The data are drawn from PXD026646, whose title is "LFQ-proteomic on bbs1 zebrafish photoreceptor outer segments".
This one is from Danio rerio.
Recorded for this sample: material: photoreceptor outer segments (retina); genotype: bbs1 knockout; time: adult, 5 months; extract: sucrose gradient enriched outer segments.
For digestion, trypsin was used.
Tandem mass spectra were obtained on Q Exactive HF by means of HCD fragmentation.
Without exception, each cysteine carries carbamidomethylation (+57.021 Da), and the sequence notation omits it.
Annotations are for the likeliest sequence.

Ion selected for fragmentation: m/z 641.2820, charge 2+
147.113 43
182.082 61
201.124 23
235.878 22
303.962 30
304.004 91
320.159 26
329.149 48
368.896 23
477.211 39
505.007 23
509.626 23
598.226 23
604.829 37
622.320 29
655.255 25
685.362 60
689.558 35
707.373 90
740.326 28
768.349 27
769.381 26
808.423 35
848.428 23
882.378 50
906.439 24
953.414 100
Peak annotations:
y1 +Y 182.082
y2 +F 329.149
b5 598.226
b6 +G 655.255
b7 +L 768.349
b8 +N 882.378
b9 +A 953.414
b9 2+ 477.211
Suggested sequence: MHAEEGLNAFY
Chance of being right: 0.99
Modified residues: none; Theoretical neutral mass: 1280.5496 Da; Precursor mass error: -0.1 ppm; Cleavages seen: 6 of 10; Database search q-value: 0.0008; Organism: Danio rerio; Observed mass: 1280.549 Da; Order not shown by the fragments: M1-E5